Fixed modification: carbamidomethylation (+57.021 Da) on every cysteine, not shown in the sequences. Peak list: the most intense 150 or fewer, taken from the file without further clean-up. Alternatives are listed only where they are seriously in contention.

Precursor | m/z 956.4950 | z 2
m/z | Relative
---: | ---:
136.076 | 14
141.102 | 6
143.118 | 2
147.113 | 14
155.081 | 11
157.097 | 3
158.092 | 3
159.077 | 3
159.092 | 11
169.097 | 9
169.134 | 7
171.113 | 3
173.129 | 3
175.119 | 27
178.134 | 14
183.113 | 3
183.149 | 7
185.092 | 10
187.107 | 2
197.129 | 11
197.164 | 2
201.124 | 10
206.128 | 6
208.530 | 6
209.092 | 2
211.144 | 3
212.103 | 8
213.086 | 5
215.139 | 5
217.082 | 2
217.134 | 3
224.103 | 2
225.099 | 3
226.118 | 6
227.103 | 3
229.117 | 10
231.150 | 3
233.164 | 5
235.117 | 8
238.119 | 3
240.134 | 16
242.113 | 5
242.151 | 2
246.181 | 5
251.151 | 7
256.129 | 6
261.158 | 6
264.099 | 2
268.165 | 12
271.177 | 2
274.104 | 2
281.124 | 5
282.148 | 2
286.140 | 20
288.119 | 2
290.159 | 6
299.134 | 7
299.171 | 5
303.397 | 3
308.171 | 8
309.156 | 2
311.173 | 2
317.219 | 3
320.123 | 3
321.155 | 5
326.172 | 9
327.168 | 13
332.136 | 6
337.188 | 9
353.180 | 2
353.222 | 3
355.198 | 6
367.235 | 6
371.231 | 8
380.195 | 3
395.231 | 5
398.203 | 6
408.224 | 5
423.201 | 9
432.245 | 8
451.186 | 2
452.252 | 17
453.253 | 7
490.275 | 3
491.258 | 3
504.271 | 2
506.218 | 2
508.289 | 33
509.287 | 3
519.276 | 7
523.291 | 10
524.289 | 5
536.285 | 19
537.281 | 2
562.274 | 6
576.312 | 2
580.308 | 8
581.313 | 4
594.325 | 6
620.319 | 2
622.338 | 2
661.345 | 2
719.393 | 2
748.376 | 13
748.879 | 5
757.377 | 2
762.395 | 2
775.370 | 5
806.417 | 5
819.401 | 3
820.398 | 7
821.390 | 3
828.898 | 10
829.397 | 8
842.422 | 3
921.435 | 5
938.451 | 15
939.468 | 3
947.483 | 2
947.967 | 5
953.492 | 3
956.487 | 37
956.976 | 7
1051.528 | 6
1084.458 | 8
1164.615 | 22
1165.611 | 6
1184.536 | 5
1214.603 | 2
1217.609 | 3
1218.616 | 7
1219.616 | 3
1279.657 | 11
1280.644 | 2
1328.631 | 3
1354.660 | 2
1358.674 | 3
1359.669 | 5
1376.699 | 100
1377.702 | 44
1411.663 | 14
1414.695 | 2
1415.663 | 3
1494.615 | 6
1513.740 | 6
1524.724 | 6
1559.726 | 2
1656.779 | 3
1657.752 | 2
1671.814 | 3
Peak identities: imm Y 136.08, y1-NH3 158.09, imm W 159.09, y1 175.12, a2 201.12, b2 229.12, b3 286.14, internal GLH 308.17, internal PDL 326.17, internal DGLH 423.20, a5 508.29, b5 536.29, y4 562.27, y5 661.35, b7 748.38, y12 2+ 757.38, y6 775.37, y14 2+ 842.42, y7-NH3 921.44, y7 938.45, prec-H2O 2+ 947.48, prec-NH3 2+ 947.97, prec 2+ 956.49, y8 1051.53, y9 1164.62, y9 M+1 1165.61, y10 1279.66, y11-H2O 1358.67, y11-NH3 1359.67, y11 1376.70, y11 M+1 1377.70, y12 1513.74
Sequence: LDGLHPDLIYNVSWNR
Probability: 0.99
Modified residues: none
Molecular formula: C87H130N24O25
Bonds covered: 12 of 15
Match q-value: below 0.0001
Species: Felis catus
Measured neutral mass: 1910.975 Da

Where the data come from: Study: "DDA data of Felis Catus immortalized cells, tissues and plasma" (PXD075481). The sample under study is from Felis catus. The sample: material: brain tissue; health: healthy. The protease used was trypsin. Setup: Q Exactive HF, HCD.